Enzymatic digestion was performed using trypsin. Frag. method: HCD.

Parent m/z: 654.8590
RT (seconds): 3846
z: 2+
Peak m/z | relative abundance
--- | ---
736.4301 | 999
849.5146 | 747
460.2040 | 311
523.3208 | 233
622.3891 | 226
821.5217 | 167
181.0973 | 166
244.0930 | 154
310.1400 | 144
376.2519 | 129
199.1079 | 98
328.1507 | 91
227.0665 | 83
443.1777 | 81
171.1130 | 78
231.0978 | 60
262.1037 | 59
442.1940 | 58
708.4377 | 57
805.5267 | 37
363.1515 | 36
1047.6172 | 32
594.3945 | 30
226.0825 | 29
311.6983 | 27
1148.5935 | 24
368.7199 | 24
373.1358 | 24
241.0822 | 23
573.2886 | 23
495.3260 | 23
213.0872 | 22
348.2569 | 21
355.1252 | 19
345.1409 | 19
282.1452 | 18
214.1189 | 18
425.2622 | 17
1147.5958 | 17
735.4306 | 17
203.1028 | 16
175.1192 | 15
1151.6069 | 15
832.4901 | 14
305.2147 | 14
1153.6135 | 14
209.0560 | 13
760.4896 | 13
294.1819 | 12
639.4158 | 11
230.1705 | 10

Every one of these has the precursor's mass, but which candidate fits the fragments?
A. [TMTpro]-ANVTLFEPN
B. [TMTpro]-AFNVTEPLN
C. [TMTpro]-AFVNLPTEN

C

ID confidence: very strong, 99%
Marked peaks:
ion	m/z
internal PT-28	171.1130
internal PT-18	181.0973
internal PT	199.1079
internal TE-28	203.1028
internal TE-18	213.0872
internal VN	214.1189
internal TE	231.0978
y2-18	244.0930
y2	262.1037
cleaved tag	305.2147
internal PTE-18	310.1400
internal PTE	328.1507
y3-18	345.1409
a1	348.2569
y3	363.1515
b1	376.2519
y4-18	442.1940
y4-17	443.1777
y4	460.2040
a2	495.3260
b2	523.3208
y5	573.2886
a3	594.3945
b3	622.3891
a4	708.4377
b4	736.4301
a5	821.5217
b5-17	832.4901
b5	849.5146
b7	1047.6172